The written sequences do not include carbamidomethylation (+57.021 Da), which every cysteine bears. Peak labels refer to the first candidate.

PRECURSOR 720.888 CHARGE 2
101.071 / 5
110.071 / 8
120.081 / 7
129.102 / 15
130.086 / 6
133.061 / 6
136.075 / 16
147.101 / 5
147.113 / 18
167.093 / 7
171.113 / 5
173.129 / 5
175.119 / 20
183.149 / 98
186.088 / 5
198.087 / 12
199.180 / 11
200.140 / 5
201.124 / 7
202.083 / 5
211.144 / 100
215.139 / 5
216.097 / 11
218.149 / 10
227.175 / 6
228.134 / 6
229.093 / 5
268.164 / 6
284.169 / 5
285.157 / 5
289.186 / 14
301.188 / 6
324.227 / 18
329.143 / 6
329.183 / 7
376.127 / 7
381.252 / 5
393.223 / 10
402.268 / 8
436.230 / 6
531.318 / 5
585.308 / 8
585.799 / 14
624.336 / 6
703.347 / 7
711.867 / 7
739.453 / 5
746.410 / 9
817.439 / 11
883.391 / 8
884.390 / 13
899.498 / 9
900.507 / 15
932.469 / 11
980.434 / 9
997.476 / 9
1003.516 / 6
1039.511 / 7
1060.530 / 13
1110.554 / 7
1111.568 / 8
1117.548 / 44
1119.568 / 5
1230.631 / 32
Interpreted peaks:
y1 147.113
y2 218.149
y3 289.186
y4 402.268
y5 531.318
y7 746.410
y8 817.439
y9 932.469
y10 1003.516
y11 1060.530
y12 1117.548
y13 1230.631
b2 211.144
b3 324.227
b4 381.252
b7 624.336
b11 1039.511
y1-H2O 129.102
y1-NH3 130.086
y2-H2O 200.140
y2-NH3 201.124
a2 183.149
int LG 171.113
int GGA 186.088
int SQ-H2O 198.087
int LL-CO 199.180
int SQ 216.097
int LL 227.175
int LGG 228.134
imm(Q) 101.071
Best candidate: PLLGGADASQEIAAK (99%)
Mods: none
Formula: C62H105N17O22
Theoretical neutral mass: 1439.7620 Da
Matched intensity: 65%
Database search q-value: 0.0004
Precursor neutral mass: 1439.761 Da
Residues whose order the peaks leave open: P1-L2, S9-Q10

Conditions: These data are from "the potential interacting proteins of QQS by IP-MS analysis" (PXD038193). Sampled organism(s): Arabidopsis thaliana. Conditions of this sample: material: anthers; time: flower stage 12-15; genotype: QQS overexpression (35S:QQS-GFP); extract: anti-GFP immunoprecipitation. Protein cleavage by trypsin. Precursors were fragmented using HCD; instrument: LTQ.